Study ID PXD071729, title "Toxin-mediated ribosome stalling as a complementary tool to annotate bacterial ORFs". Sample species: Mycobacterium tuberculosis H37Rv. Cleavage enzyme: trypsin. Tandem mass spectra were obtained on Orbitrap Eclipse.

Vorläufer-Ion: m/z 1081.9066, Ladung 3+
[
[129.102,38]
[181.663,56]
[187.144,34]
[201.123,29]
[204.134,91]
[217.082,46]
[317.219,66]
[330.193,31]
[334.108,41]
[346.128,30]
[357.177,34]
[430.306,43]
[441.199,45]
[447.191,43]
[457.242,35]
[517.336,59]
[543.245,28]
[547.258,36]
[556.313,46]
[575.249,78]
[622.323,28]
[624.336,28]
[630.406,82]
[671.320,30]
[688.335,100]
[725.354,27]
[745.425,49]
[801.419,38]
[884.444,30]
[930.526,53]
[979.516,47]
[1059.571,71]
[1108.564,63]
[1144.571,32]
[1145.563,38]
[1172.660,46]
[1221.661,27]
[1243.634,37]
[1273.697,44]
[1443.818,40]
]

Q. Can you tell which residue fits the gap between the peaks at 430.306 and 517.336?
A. The residue mass of serine (S) is 87.032, which matches the gap of 87.030.

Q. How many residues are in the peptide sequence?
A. Its length is 31 residues.

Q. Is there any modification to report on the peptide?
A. Reportable modification: yes; oxidation on M4.

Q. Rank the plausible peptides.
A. LQDM[+15.9949]AILTGGQVISEEVGLTLENADLSLLGK
Probability correct: 0.99
Not ruled out: none

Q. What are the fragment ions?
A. 204.13: y2, 317.22: y3, 430.31: y4, 517.34: y5, 930.53: y9, 1059.57: y10, 1172.66: y11, 1273.70: y12, 1443.82: y14, 357.18: b3, 575.25: b5, 688.34: b6, 801.42: b7, 1144.57: b11, 1243.63: b12, 129.10: y1-H2O, 624.34: b6-CH4SO, 884.44: b8-H2O, 547.26: a5, 201.12: internal IS, 217.08: internal SE, 334.11: internal DM[+15.9949]A, 346.13: internal SEE, 447.19: internal DM[+15.9949]AI

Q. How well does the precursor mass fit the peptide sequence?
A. m/z (calc) = 1081.9058; error = +0.7 ppm.